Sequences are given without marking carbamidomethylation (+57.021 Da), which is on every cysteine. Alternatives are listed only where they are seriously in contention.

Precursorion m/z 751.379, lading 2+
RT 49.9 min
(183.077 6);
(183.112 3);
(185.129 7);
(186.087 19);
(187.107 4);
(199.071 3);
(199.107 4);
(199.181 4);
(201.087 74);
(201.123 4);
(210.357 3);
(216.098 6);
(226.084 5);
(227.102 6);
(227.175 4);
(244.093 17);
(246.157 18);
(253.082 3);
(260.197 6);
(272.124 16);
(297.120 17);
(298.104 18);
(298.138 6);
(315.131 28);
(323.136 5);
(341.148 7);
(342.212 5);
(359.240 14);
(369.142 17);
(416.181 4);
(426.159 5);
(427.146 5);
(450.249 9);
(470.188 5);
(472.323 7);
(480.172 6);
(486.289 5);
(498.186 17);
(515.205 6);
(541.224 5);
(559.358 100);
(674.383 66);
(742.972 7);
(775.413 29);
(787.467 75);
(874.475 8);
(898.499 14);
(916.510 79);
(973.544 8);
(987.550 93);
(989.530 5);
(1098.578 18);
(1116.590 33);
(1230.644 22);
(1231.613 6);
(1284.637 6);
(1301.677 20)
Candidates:
* AEANEAELDSILAR: very strong
Explained intensity: 84% | Cleavages seen: 11 of 13 | Precursor neutral mass: 1500.743 Da | Peptide ends: one end was not made by the enzyme
Annotation: 246.16 y2, 359.24 y3, 472.32 y4, 559.36 y5, 674.38 y6, 787.47 y7, 916.51 y8, 987.55 y9, 1116.59 y10, 1230.64 y11, 1301.68 y12, 201.09 b2, 272.12 b3, 515.21 b5, 342.21 y3-17, 898.50 y8-18, 450.25 y8-17^2, 1098.58 y10-18, 1284.64 y12-17, 183.08 b2-18, 369.14 b4-17, 498.19 b5-17, 183.11 internal SI-18, 185.13 internal LA, 186.09 internal AN, 199.18 internal IL-28, 201.12 internal SI, 216.10 internal NE-28, 226.08 internal NE-18, 227.18 internal IL, 244.09 internal NE, 297.12 internal EAN-18, 315.13 internal EAN

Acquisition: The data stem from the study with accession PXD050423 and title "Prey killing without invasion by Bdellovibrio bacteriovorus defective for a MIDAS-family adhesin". Sample details: organism: Escherichia coli prey with Bdellovibrio bacteriovorus predator; strain: B. bacteriovorus HD100 Δbd0875 on E. coli S17-1; material: empty bdelloplasts enriched by Percoll gradient; genotype: predator deletion of bd0875 (MIDAS adhesin). Digestion protease: trypsin. The fragmentation method was HCD, and the measurements were made on Q Exactive.